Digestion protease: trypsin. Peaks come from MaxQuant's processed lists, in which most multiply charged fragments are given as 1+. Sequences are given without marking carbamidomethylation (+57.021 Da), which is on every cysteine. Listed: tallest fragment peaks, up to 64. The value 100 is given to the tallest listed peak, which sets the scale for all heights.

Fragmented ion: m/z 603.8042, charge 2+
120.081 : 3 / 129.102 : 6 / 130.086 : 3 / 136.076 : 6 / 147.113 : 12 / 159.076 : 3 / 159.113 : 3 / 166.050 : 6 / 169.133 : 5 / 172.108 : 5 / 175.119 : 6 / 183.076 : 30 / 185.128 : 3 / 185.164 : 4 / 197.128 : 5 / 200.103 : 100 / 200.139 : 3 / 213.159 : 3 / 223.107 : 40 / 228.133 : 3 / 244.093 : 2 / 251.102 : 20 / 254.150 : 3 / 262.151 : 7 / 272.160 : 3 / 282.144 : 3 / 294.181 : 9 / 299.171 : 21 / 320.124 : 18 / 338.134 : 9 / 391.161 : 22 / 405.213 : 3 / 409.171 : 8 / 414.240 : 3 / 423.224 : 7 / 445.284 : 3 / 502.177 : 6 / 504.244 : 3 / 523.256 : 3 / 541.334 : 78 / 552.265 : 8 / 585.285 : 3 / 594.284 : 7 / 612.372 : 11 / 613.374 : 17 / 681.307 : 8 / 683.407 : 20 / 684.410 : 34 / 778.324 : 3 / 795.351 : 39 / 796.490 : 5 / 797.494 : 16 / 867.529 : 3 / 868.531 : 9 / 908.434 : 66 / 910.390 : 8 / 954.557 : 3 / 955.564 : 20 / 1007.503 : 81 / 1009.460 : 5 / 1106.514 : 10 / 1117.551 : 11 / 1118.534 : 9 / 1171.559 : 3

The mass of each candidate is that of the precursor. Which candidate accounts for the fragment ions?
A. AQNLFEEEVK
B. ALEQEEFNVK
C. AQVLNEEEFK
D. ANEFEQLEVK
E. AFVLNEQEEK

The answer is AQVLNEEEFK, option C.

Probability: 99%
Marked peaks: 200.103 -> b2, 1007.503 -> y8, 908.434 -> y7, 795.351 -> y6, 183.076 -> b2-NH3, 299.171 -> b3, 147.113 -> y1, 1117.551 -> y9-H2O, 294.181 -> y2, 1118.534 -> y9-NH3, 681.307 -> y5, 552.265 -> y4, 423.224 -> y3, 129.102 -> y1-H2O, 502.177 -> int. NEEE, 172.108 -> a2, 185.164 -> int. VL-CO, 228.133 -> int. QV, 130.086 -> y1-NH3, 282.144 -> b3-NH3, 405.213 -> y3-H2O, 200.139 -> int. QV-CO, 120.081 -> imm F, 213.159 -> int. VL, 778.324 -> y6-NH3, 244.093 -> int. NE